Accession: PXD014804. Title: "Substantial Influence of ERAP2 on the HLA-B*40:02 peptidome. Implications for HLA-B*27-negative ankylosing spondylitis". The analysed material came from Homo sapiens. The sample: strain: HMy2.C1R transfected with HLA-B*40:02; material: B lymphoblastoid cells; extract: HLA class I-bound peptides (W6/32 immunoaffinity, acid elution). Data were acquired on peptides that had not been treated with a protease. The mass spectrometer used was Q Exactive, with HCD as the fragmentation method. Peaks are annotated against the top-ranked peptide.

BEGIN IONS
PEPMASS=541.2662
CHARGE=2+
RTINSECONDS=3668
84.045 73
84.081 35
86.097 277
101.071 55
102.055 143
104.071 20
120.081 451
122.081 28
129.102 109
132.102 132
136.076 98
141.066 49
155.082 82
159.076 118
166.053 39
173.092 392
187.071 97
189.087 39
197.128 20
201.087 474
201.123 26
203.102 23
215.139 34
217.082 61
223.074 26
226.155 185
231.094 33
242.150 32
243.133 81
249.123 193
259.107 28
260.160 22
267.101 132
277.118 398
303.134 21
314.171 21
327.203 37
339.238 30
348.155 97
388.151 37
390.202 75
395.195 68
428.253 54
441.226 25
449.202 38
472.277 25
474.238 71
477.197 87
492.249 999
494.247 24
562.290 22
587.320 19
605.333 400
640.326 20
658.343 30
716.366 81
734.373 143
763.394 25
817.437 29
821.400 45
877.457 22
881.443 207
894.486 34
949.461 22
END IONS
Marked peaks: 166.053 -> y(1) +M(+15.99) | 267.101 -> y(2) +T | 395.195 -> y(3) +K | 492.249 -> y(4) +P | 605.333 -> y(5) +L | 734.373 -> y(6) +E | 881.443 -> y(7) +F | 441.226 -> y(7)++ | 201.087 -> b(2) +AE | 348.155 -> b(3) +F | 477.197 -> b(4) +E | 203.102 -> y(2)-CH4SO | 428.253 -> y(4)-CH4SO | 474.238 -> y(4)-H2O | 587.320 -> y(5)-H2O | 716.366 -> y(6)-H2O | 173.092 -> a(2) | 449.202 -> a(4) | 215.139 -> internal-EL-CO | 226.155 -> internal-PK | 243.133 -> internal-EL | 249.123 -> internal-EF-CO | 259.107 -> internal-EF-H2O | 277.118 -> internal-EF | 327.203 -> internal-PKT | 339.238 -> internal-LPK | 390.202 -> internal-FEL | 84.045 -> E-H2O immonium | 84.081 -> K-NH3 immonium | 86.097 -> L/I immonium | 102.055 -> E immonium | 120.081 -> F immonium
Candidate: AEFELPKTM(+15.99) [secure]
Modified residues: oxidation on M9
Molecular formula: C48H76N10O16S
Monoisotopic mass: 1080.5161 Da
Precursor error: +1.6 ppm
Matched intensity: 79%
Cleavages seen: 7 of 8
Protein: Immunoglobulin-binding protein 1 (IGBP1, P78318)
Residues: 122-130
Order taken from the database: A1-E2